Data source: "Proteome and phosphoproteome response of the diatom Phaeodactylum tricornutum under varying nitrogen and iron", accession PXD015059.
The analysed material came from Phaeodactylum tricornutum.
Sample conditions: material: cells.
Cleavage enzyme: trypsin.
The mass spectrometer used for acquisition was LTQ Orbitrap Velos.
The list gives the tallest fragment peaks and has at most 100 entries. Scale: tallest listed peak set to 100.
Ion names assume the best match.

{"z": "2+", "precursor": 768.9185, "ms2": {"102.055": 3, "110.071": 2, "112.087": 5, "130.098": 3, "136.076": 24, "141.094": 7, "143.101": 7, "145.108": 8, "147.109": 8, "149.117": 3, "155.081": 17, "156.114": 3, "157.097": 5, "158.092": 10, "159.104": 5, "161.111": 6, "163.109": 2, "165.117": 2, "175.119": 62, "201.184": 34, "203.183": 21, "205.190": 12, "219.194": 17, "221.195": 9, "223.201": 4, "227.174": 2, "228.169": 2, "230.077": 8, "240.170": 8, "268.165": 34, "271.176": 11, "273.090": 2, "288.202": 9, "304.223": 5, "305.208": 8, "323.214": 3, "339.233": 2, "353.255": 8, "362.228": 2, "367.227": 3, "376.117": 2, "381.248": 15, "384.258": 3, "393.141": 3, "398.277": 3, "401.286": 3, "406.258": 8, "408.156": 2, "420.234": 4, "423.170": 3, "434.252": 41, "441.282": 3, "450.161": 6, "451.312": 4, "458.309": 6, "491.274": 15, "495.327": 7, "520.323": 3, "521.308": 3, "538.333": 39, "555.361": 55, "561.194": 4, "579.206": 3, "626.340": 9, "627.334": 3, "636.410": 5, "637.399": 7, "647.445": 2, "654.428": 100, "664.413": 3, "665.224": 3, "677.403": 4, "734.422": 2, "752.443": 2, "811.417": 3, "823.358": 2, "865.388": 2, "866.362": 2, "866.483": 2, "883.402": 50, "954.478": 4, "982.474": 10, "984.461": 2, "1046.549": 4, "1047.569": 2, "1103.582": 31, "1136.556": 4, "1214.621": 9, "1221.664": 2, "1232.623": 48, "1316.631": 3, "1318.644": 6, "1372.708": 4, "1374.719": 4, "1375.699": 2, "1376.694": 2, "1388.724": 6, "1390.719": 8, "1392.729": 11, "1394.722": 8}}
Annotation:
m/z 175.119: y1+ +R
m/z 288.202: y2+ +L
m/z 401.286: y3+ +L
m/z 458.309: y4+ +G
m/z 555.361: y5+ +P
m/z 654.428: y6+ +V
m/z 1046.549: y9+ +YND
m/z 1103.582: y10+ +G
m/z 434.252: b1+ +(+304.21)-E
m/z 491.274: b2+ +G
m/z 883.402: b5+ +YND
m/z 982.474: b6+ +V
m/z 1136.556: b8+ +PG
m/z 158.092: y1-NH3+
m/z 271.176: y2-NH3+
m/z 384.258: y3-NH3+
m/z 441.282: y4-NH3+
m/z 538.333: y5-NH3+
m/z 637.399: y6-NH3+
m/z 866.483: y8-NH3+
m/z 865.388: b5-H2O+
m/z 1232.623: b9-NH3+
m/z 406.258: a1+
m/z 626.340: a3+
m/z 954.478: a6+
m/z 155.081: int(PG)
m/z 227.174: int(LL)
m/z 230.077: int(ND)
m/z 268.165: int(PGL)
m/z 381.248: int(PGLL)
m/z 393.141: int(YND)
m/z 450.161: int(GYND)
m/z 102.055: imm E
m/z 112.087: imm R-NH3
m/z 136.076: imm Y
Possible identities: {"(+304.21)-EGYNDVPGLLR": "99%"}
PTMs: an iTRAQ 8-plex tag on the N-terminus | Chemical formula: C61[13C]7H109N18[15N]O21 | Monoisotopic mass: 1535.8251 Da | Precursor mass error: -1.7 ppm | Share of listed intensity explained: 66% | Protein: Mitochondrial import inner membrane translocase subunit TIM50 (PTTT1_LOCUS1416, A0A8J9X0N9) | Protein positions: 155-165 | Protein's organism: Phaeodactylum tricornutum | Residues the ladder does not order: Y3-D5